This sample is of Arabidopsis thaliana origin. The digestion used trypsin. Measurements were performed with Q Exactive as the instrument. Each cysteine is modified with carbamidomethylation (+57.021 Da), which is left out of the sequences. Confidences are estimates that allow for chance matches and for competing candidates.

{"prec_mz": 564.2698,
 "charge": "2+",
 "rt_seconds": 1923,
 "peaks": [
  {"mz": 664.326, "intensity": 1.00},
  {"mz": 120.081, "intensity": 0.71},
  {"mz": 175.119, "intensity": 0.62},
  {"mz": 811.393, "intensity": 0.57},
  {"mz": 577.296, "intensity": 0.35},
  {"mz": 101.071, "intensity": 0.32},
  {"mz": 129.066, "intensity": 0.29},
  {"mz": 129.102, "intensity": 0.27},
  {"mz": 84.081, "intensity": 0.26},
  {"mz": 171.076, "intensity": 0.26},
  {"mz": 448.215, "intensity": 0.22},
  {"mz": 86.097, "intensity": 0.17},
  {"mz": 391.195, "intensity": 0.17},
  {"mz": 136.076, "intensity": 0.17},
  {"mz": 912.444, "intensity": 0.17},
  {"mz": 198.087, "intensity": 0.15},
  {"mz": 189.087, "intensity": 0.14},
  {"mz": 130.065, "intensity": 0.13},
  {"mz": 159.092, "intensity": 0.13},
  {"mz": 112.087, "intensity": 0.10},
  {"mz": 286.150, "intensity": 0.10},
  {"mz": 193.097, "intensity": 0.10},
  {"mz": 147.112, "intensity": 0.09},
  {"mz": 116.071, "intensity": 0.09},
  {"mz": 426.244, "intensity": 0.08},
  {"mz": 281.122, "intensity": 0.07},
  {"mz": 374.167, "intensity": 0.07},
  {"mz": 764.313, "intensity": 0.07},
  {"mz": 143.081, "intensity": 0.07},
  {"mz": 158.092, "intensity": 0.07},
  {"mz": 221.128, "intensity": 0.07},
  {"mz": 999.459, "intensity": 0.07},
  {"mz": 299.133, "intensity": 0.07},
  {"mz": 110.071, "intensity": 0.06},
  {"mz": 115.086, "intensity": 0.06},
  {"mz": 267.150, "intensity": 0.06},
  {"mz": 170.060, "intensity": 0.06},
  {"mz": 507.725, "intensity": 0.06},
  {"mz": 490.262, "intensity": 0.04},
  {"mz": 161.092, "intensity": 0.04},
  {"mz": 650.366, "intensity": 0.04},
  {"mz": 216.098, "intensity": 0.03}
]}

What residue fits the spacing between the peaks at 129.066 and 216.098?
Delta = 87.032; match: serine (S) (residue mass 87.032).

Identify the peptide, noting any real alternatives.
GASTFSSVSER
Confidence: 0.99

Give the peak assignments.
y1 = 175.119; y3 = 391.195; y4 = 490.262; y5 = 577.296; y6 = 664.326; y7 = 811.393; y8 = 912.444; b2 = 129.066; b3 = 216.098; y1-NH3 = 158.092; y2-H2O = 286.150; y3-NH3 = 374.167; y8-NH3 2+ = 448.215; b3-H2O = 198.087; b4-H2O = 299.133; a2 = 101.071; ST-CO internal = 161.092; ST-H2O internal = 171.076; ST internal = 189.087; Imm-R-NH3 = 112.087; Imm-F = 120.081

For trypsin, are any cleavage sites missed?
No site was missed.

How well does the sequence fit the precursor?
Taking 564.2700 as the calculated m/z, the error equals -0.4 ppm.

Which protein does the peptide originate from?
Probable LRR receptor-like serine/threonine-protein kinase At1g53440 (At1g53440, C0LGG9), residues 432 to 442 (other genes whose proteins hold it: 2).

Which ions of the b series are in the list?
b2 and b3.